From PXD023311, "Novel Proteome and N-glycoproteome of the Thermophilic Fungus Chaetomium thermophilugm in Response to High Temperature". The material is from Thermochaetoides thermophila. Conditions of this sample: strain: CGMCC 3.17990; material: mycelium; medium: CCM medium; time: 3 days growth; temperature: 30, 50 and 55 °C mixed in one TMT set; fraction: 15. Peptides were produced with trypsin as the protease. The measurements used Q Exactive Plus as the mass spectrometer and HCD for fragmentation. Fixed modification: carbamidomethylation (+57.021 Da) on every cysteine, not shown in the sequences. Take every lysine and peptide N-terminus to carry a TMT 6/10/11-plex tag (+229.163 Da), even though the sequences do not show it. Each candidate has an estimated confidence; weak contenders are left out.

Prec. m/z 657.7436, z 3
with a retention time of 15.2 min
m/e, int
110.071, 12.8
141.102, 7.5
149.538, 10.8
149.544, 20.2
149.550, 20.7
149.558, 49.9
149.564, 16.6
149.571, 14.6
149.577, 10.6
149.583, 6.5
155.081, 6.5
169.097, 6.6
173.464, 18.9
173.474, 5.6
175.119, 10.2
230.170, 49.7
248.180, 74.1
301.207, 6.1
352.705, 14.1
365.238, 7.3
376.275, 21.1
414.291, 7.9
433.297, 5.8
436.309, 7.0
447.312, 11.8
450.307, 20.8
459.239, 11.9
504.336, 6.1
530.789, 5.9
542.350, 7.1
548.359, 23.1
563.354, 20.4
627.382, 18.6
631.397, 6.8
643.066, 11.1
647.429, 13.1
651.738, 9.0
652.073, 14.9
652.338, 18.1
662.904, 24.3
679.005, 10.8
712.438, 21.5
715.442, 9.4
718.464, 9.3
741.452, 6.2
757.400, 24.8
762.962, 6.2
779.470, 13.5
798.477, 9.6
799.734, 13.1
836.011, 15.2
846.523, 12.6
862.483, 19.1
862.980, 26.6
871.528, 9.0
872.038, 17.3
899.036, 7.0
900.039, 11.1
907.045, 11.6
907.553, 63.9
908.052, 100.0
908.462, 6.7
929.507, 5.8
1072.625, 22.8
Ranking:
#1 ALQKPEQAVTAK: 99%
PTMs: only the fixed ones
Chemical formula: C80[13C]12H158N19[15N]3O24
Calculated monoisotopic mass: 1970.2133 Da
Matched intensity: 34%
Bonds covered: 10 of 11
Protein: Non-specific serine/threonine protein kinase (CTHT_0029300, G0S842)
Protein positions: 3664-3675
Organism: Chaetomium thermophilum
Measured neutral mass: 1970.209 Da
Stretches of unproven order: P5-E6
Peak annotations: 230.170 is whole tag, 301.207 is b1, 376.275 is y1, 414.291 is b2, 447.312 is y2, 450.307 is b4 2+, 542.350 is b3, 548.359 is y3, 563.354 is b6 2+, 627.382 is b7 2+, 647.429 is y4, 651.738 is precursor-H2O 3+, 652.073 is precursor-NH3 3+, 662.904 is b8 2+, 712.438 is b9 2+, 715.442 is y9 2+, 718.464 is y5, 762.962 is b10 2+, 779.470 is y10 2+, 798.477 is b11 2+, 836.011 is y11 2+, 846.523 is y6, 1072.625 is y8